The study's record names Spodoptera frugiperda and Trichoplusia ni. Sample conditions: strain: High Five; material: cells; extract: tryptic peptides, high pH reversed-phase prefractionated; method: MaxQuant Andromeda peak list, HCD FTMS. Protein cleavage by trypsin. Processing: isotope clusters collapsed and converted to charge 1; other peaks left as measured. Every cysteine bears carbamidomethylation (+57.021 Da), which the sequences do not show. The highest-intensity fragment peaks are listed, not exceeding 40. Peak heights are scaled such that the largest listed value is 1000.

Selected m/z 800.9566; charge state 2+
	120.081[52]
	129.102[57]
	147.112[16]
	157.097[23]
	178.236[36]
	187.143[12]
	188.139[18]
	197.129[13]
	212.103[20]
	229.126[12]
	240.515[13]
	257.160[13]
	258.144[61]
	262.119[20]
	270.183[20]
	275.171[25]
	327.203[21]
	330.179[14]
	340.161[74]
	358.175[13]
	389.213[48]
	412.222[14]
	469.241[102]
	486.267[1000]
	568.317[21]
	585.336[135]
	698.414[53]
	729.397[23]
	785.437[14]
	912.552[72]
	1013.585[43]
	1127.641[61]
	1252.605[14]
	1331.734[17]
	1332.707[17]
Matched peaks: y4 486.267, y5 585.336, y4-NH3 469.241, int. PNQ 340.161, y8 912.552, y2-NH3 258.144, y10 1127.641, a2 129.102, y6 698.414, imm. F 120.081, y3 389.213, y2 275.171, b2 157.097, b4 327.203, b3 270.183, int. PN 212.103, int. FN 262.119, y12 1331.734, y1 147.112, y2-H2O 257.160, int. VP 197.129
Likeliest peptide: GVLGFNTLTLVPNQK
Chance of being right: 99%
Mods: none; Protein: Xaa-Pro aminopeptidase ApepP isoform X1 (LOC113508972, A0A7E5X445); Organism: Trichoplusia ni; Precursor neutral mass: 1599.899 Da